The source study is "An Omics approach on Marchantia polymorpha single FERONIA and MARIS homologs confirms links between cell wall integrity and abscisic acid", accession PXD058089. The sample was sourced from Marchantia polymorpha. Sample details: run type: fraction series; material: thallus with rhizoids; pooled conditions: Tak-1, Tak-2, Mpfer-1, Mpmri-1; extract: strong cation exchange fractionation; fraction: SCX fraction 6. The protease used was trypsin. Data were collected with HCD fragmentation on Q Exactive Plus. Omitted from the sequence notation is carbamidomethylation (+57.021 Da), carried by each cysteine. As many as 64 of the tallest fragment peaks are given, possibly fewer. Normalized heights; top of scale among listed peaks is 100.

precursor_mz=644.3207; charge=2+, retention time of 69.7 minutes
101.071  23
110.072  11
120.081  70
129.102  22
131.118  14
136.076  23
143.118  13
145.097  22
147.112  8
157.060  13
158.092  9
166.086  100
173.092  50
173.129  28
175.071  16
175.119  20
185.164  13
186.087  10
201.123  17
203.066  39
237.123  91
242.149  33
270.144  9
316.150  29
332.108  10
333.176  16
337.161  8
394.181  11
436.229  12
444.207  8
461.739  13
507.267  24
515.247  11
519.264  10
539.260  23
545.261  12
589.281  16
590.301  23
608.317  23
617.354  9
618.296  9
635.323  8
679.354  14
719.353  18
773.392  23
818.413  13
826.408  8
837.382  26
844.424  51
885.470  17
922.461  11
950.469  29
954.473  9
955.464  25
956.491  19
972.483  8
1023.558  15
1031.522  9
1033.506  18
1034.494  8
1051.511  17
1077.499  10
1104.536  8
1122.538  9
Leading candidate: SDLQAGAHGITAF, probability 0.99
Elemental formula: C56H86N16O19 | Calculated monoisotopic mass: 1286.6255 Da | Precursor error: +1.0 ppm | Intensity explained: 59% | Backbone bonds with an ion: 8 of 12 | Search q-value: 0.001 | Source protein: Uncharacterized protein (AXG93_1865s1070, A0A176WG96) | Position in protein: 184-196 | Residues the ladder does not order: S1-D2, G6-G9
Peaks accounted for: imm Q at 101.071 | imm H at 110.072 | imm F at 120.081 | internal-TA-CO at 145.097 | y1 at 166.086 | internal-TA at 173.092 | a2 at 175.071 | b2 at 203.066 | y2 at 237.123 | internal-LQ at 242.149 | b3 at 316.150 | internal-AGAH at 337.161 | b4 at 444.207 | b5 at 515.247 | parent-H2O^2 at 635.323 | y8 at 773.392 | y9-H2O at 826.408 | b9 at 837.382 | y9 at 844.424 | b10 at 950.469 | y10-H2O at 954.473 | y10-NH3 at 955.464 | y10 at 972.483 | b11-H2O at 1033.506 | b11-NH3 at 1034.494 | b11 at 1051.511 | b12-H2O at 1104.536 | b12 at 1122.538